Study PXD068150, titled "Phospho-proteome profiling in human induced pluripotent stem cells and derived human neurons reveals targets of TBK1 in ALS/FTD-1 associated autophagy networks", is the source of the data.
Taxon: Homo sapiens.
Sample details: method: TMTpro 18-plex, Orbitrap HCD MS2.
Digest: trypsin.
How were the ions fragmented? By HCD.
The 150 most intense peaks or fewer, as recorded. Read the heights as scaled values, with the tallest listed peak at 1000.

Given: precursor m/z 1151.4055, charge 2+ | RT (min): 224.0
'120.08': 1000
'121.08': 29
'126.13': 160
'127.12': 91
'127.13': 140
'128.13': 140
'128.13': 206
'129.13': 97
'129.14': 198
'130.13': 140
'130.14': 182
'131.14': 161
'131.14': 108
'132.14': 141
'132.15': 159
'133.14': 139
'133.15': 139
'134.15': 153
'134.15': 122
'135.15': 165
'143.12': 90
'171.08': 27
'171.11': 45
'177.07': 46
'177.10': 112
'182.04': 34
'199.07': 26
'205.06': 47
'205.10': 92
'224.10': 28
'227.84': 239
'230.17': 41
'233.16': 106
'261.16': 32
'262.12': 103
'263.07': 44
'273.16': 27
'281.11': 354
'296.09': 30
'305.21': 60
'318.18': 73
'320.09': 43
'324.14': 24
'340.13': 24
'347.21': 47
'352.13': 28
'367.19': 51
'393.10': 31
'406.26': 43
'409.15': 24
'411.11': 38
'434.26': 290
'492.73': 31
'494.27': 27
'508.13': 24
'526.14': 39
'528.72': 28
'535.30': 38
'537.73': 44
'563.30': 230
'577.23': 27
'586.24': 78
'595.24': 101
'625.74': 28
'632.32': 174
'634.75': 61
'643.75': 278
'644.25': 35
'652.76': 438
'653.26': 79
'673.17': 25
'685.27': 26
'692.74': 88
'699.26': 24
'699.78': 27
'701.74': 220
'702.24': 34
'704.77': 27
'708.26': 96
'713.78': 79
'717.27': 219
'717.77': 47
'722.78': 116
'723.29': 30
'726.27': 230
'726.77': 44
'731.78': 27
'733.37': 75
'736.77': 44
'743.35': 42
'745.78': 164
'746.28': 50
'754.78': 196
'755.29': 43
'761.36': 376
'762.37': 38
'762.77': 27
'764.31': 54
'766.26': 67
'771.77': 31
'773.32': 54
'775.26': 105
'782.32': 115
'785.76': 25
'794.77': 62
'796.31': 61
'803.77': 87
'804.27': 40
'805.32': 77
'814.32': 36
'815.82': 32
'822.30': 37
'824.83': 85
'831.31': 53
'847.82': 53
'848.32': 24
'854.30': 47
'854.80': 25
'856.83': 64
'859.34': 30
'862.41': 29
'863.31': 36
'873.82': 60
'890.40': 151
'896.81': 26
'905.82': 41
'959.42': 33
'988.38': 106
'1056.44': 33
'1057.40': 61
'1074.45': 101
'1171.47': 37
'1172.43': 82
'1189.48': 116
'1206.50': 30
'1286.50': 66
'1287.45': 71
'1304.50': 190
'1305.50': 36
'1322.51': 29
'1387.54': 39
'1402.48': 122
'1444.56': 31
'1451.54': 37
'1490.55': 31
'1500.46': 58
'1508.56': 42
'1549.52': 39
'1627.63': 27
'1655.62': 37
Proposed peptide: [TMTpro]-EES[Phospho]EES[Phospho]DDDM[Oxidation]GFGLFD, 0.99
PTMs: a TMTpro tag on the N-terminus, phosphorylation on S3, phosphorylation on S6 and oxidation on M10 | Chemical formula: C83[13C]7H131N17[15N]2O45P2S | Backbone bonds with an ion: 6 of 15 | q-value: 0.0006 | Residues whose order the peaks leave open: S3-E4, S6-D9, M10-L14, F15-D16
Peak identities:
120.08  Imm-F
121.08  Imm-F isotope
126.13  tag reporter
127.12  tag reporter
127.13  tag reporter
128.13  tag reporter
128.13  tag reporter
129.13  tag reporter
129.14  tag reporter
130.13  tag reporter
130.14  tag reporter
131.14  tag reporter
131.14  tag reporter
132.14  tag reporter
132.15  tag reporter
133.14  tag reporter
133.15  tag reporter
134.15  tag reporter
134.15  tag reporter
135.15  tag reporter
262.12  internal GFG
281.11  y2+
305.21  whole tag
318.18  internal FGL
320.09  internal DM[Oxidation]G
352.13  internal M[Oxidation]GF
406.26  a1+
409.15  internal M[Oxidation]GFG
434.26  b1+
535.30  a2+
563.30  b2+
632.32  b3-H3PO4+
761.36  b4-H3PO4+
762.37  b4-H3PO4+ isotope
859.34  b4+
890.40  b5-H3PO4+
988.38  b5+
1057.40  b6-H3PO4+
1172.43  b7-H3PO4+
1287.45  b8-H3PO4+
1402.48  b9-H3PO4+
1500.46  b9+
1549.52  b10-H3PO4+